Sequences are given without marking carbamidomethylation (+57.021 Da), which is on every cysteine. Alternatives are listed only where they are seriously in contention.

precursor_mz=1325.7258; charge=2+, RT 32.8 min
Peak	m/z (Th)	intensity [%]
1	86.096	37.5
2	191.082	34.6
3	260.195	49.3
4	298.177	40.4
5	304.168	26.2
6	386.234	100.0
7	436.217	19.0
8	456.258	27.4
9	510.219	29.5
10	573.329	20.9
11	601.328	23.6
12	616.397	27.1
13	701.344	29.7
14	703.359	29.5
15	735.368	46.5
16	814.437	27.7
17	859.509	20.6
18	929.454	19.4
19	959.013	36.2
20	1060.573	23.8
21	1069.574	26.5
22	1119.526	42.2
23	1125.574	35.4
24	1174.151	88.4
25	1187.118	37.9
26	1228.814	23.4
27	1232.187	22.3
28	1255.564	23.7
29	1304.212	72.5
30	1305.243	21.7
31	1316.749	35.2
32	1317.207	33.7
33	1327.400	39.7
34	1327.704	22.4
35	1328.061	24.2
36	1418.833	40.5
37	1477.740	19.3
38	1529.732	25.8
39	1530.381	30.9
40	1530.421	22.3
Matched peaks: 260.195 = y2 +LK, 616.397 = y6, 1418.833 = y13, 859.509 = y16²⁺ +ADI, 1174.151 = y23²⁺, 191.082 = b1 +[Carbamyl]-F, 304.168 = b2 +L, 601.328 = b5 +PIS, 1119.526 = b11, 1060.573 = y21-NH3²⁺, 1187.118 = b23-H2O²⁺, 1317.207 = parent-NH3²⁺, 298.177 = int PIS, 86.096 = imm. L/I
Best match: [Carbamyl]-FLPISSSSAADIPVHIQIDAITALK
Certainty: weak, 40%

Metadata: Protease used: trypsin. Dissociation method: CID.